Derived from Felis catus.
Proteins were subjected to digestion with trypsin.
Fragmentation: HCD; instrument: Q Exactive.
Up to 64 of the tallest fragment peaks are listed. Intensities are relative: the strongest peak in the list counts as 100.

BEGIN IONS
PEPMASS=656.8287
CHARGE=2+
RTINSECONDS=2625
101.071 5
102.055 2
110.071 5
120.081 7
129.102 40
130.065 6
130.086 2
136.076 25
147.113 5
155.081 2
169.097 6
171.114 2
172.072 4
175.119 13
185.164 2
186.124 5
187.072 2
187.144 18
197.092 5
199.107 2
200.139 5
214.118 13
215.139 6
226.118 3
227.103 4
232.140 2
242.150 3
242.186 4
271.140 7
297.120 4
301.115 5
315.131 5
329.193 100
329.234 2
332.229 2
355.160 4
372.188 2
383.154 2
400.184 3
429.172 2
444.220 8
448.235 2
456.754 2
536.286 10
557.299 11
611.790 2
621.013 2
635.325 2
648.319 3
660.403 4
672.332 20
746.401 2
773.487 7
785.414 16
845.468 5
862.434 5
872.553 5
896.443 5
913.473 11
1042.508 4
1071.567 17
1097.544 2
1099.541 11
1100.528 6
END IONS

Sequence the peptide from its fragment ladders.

Precursor at m/z 656.8287 and 2+, hence neutral mass 1311.643 Da.

y ladder (C-terminus first), start = water + proton (19.018):
y1 175.119: +156.101 = R
y2 232.140: +57.021 = G
y3 329.193: +97.053 = P
y4 444.220: +115.027 = D
y5 557.299: +113.079 = L/I
y6 672.332: +115.033 = D
y7 785.414: +113.082 = L/I
y8 913.473: +128.059 = Q
y9 1042.508: +129.035 = E
y10 1099.541: +57.033 = G
MH+ exceeds the last y ion by 213.11, corresponding to possibly G + R, or N + V

b series, reading in from the N-terminus, initial value a proton (1.007):
b2 214.118: +213.111 = possibly G + R, or N + V
b3 271.140: +57.022 = G
b4 400.184: +129.044 = E

Reading, N- to C-terminus: <gap 213.111>GEQLDLDPGR (unresolved stretches are given as masses). Any L could be I.

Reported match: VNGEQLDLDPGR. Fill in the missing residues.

VN accounts for the 213.111 gap (calc. 213.111).
The whole peptide comes to 1311.642 Da, against 1311.643 measured.

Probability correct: 99%
Peak identities: 101.071 = immonium Q | 102.055 = immonium E | 155.081 = int(PG) | 172.072 = int(NG) | 175.119 = y1 | 186.124 = a2 | 187.072 = int(GE) | 197.092 = b2-NH3 | 214.118 = b2 | 232.140 = y2 | 242.150 = int(QL) | 271.140 = b3 | 297.120 = int(GEQ-H2O) | 301.115 = int(NGE) | 315.131 = int(GEQ) | 329.193 = y3 | 372.188 = a4 | 383.154 = b4-NH3 | 400.184 = b4 | 429.172 = int(NGEQ) | 444.220 = y4 | 448.235 = y8-H2O(2+) | 557.299 = y5 | 648.319 = precursor-NH3(2+) | 672.332 = y6 | 785.414 = y7 | 896.443 = y8-NH3 | 913.473 = y8 | 1042.508 = y9 | 1099.541 = y10